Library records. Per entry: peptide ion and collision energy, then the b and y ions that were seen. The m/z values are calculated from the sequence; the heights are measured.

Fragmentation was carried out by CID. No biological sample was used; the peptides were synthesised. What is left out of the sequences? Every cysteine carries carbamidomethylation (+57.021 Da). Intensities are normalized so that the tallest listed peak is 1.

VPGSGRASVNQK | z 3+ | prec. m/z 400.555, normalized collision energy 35
147.113|0.01 "y1"
195.111|0.01 "y3^2+"
197.128|0.07 "b2"
254.150|0.01 "b3"
275.171|0.01 "y2"
277.656|0.01 "b6^2+"
313.174|0.01 "b7^2+"
341.182|0.01 "b4"
356.690|0.01 "b8^2+"
389.214|0.02 "y3"
430.241|0.02 "y8^2+"
463.246|0.01 "b10^2+"
473.757|0.03 "y9^2+"
488.283|0.01 "y4"
502.268|0.76 "y10^2+"
527.275|0.01 "b11^2+"
550.794|1.00 "y11^2+"
554.305|0.01 "b6"
575.315|0.01 "y5"
625.342|0.01 "b7"
646.352|0.01 "y6"
712.374|0.01 "b8"
802.453|0.01 "y7"
811.442|0.01 "b9"
925.485|0.01 "b10"
946.506|0.01 "y9"
1003.528|0.01 "y10"

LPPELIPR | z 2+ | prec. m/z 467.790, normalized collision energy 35
175.119|0.05 "y1"
211.144|0.24 "b2"
272.172|0.10 "y2"
308.197|0.01 "b3"
314.195|0.01 "y5^2+"
362.721|0.35 "y6^2+"
385.256|0.07 "y3"
411.248|0.59 "y7^2+"
437.239|0.08 "b4"
498.340|0.04 "y4"
550.324|0.04 "b5"
627.382|0.03 "y5"
663.408|0.11 "b6"
724.435|1.00 "y6"
760.460|0.03 "b7"
821.488|0.01 "y7"

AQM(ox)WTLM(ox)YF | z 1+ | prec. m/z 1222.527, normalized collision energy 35
347.138|0.01 "b3"
476.185|0.03 "y3"
533.218|0.04 "b4"
589.269|0.04 "y4"
634.265|0.07 "b5"
690.317|0.09 "y5"
747.349|0.23 "b6"
876.396|0.43 "y6"
894.385|0.43 "b7"
1023.431|0.22 "y7"
1057.448|1.00 "b8"
1151.490|0.01 "y8"

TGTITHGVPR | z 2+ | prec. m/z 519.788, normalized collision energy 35
159.076|0.02 "b2"
175.119|0.15 "y1"
260.124|0.13 "b3"
272.172|0.59 "y2"
283.164|0.09 "y5^2+"
306.161|0.02 "b6^2+"
371.240|0.10 "y3"
373.208|0.11 "b4"
384.206|0.02 "b8^2+"
390.230|0.23 "y7^2+"
428.262|0.82 "y4"
432.732|0.09 "b9^2+"
440.754|0.41 "y8^2+"
469.264|0.11 "y9^2+"
474.256|0.09 "b5"
565.320|0.79 "y5"
611.315|0.19 "b6"
666.368|1.00 "y6"
668.336|0.12 "b7"
767.405|0.46 "b8"
779.452|0.19 "y7"
864.457|0.06 "b9"
880.500|0.03 "y8"
937.521|0.01 "y9"

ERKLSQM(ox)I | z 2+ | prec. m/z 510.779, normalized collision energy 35
264.169|0.01 "b4^2+"
279.137|0.29 "y2"
286.151|0.13 "b2"
307.685|0.01 "b5^2+"
371.714|0.04 "b6^2+"
407.196|0.05 "y3"
414.246|0.33 "b3"
445.232|0.53 "b7^2+"
446.258|1.00 "y7^2+"
494.228|0.18 "y4"
527.330|0.30 "b4"
607.312|0.04 "y5"
614.362|0.15 "b5"
735.407|0.15 "y6"
742.421|0.34 "b6"
889.456|0.01 "b7"

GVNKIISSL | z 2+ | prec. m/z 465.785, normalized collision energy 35
132.102|0.01 "y1"
157.097|0.09 "b2"
200.121|0.01 "b4^2+"
219.134|0.18 "y2"
256.663|0.01 "b5^2+"
271.140|0.04 "b3"
306.166|0.50 "y3"
313.205|0.01 "b6^2+"
387.740|0.07 "y7^2+"
399.235|0.18 "b4"
400.237|0.19 "b8^2+"
419.250|0.14 "y4"
437.274|0.07 "y8^2+"
512.319|0.15 "b5"
532.334|0.09 "y5"
625.403|1.00 "b6"
660.429|0.05 "y6"
712.435|0.22 "b7"
774.472|0.46 "y7"
799.467|0.18 "b8"
873.540|0.01 "y8"

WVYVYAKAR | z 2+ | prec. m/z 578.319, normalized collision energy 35
175.119|0.09 "y1"
246.156|0.05 "y2"
286.155|0.24 "b2"
304.679|0.07 "y5^2+"
354.214|0.02 "y6^2+"
374.251|0.08 "y3"
435.745|0.65 "y7^2+"
445.288|0.18 "y4"
449.218|0.20 "b3"
455.745|0.02 "b7^2+"
485.279|0.20 "y8^2+"
491.263|0.03 "b8^2+"
548.287|0.26 "b4"
608.352|0.46 "y5"
707.420|0.30 "y6"
711.350|0.05 "b5"
782.387|0.05 "b6"
870.483|1.00 "y7"
910.482|0.01 "b7"
969.552|0.04 "y8"
981.519|0.12 "b8"

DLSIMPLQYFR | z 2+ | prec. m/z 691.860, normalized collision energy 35
229.118|0.02 "b2"
316.150|0.05 "b3"
322.187|0.03 "y2"
412.227|0.05 "y6^2+"
429.234|0.15 "b4"
477.747|0.05 "y7^2+"
485.251|0.07 "y3"
534.289|0.02 "y8^2+"
560.275|0.27 "b5"
577.805|0.17 "y9^2+"
613.309|0.03 "y4"
634.347|0.01 "y10^2+"
657.328|0.01 "b6"
726.393|0.01 "y5"
770.412|0.02 "b7"
823.446|1.00 "y6"
898.470|0.04 "b8"
954.487|0.60 "y7"
1061.534|0.03 "b9"
1067.571|0.09 "y8"
1154.603|0.07 "y9"
1208.602|0.02 "b10"

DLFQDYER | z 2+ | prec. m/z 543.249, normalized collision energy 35
175.119|0.04 "y1"
229.118|0.25 "b2"
291.630|0.01 "y4^2+"
304.162|0.07 "y2"
355.659|0.01 "y5^2+"
376.187|0.19 "b3"
429.193|1.00 "y6^2+"
467.225|0.12 "y3"
485.735|0.03 "y7^2+"
504.245|0.08 "b4"
582.252|0.40 "y4"
619.272|0.07 "b5"
710.310|0.67 "y5"
782.336|0.03 "b6"
857.379|0.79 "y6"
911.378|0.07 "b7"
970.463|0.01 "y7"

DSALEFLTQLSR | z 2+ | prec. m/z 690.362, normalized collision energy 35
203.066|0.01 "b2"
262.151|0.52 "y2"
274.103|0.11 "b3"
359.216|0.05 "y6^2+"
375.235|0.50 "y3"
387.187|0.17 "b4"
432.751|0.01 "y7^2+"
497.272|0.01 "y8^2+"
503.294|0.56 "y4"
516.230|0.34 "b5"
553.814|0.06 "y9^2+"
589.332|0.06 "y10^2+"
604.341|1.00 "y5"
663.298|0.32 "b6"
717.425|0.45 "y6"
776.383|0.61 "b7"
864.494|0.83 "y7"
877.430|0.37 "b8"
993.536|0.60 "y8"
1005.489|0.31 "b9"
1106.620|0.10 "y9"
1118.573|0.76 "b10"
1177.658|0.02 "y10"
1205.605|0.39 "b11"